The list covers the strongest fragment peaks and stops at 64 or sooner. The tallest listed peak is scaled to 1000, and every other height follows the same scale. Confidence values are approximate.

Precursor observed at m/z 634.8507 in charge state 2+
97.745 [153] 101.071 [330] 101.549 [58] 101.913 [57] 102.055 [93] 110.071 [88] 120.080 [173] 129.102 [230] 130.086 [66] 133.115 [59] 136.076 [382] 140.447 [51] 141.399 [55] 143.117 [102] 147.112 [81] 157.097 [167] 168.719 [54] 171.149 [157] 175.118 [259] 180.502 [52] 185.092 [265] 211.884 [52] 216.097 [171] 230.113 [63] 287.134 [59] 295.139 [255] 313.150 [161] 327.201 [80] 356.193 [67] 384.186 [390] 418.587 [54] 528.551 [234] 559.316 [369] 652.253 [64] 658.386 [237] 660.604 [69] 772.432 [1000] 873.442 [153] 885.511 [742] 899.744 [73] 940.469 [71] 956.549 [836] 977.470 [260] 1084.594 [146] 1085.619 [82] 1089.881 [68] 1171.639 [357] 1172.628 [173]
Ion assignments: y1 at 175.118 | y5 at 559.316 | y6 at 658.386 | y7 at 772.432 | y8 at 885.511 | y9 at 956.549 | y11 at 1171.639 | b2 at 185.092 | b3 at 313.150 | b4 at 384.186 | b3-H2O at 295.139 | a2 at 157.097 | a4 at 356.193 | internal-SQ at 216.097 | internal-SQA at 287.134 | internal-INV at 327.201 | immonium Q at 101.071 | immonium E at 102.055
First choice: PSQAINVAEALR
Estimated probability: 99%
Error: -1.3 ppm
Share of listed intensity explained: 63%
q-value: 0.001
From protein: Outer membrane receptor for ferrienterochelin and colicins (SAMN05444388_102341, A0A1M5J1B1)
Protein's organism: Flavobacterium johnsoniae
Neutral mass: 1267.687 Da
Residues whose order the peaks leave open: A8-L11

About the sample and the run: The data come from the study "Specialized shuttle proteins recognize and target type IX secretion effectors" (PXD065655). Taxon: Flavobacterium johnsoniae. Conditions of this sample: strain: CJ1827 (streptomycin-resistant derivative of ATCC 17061); material: cell lysate; medium: Casitone Yeast Extract (CYE); extract: anti-GFP co-immunoprecipitation after DSSO cross-linking. enzyme=trypsin. Spectra from Q Exactive Plus. The peak lists were processed by MaxQuant, which moves fragments of known charge to their 1+ m/z.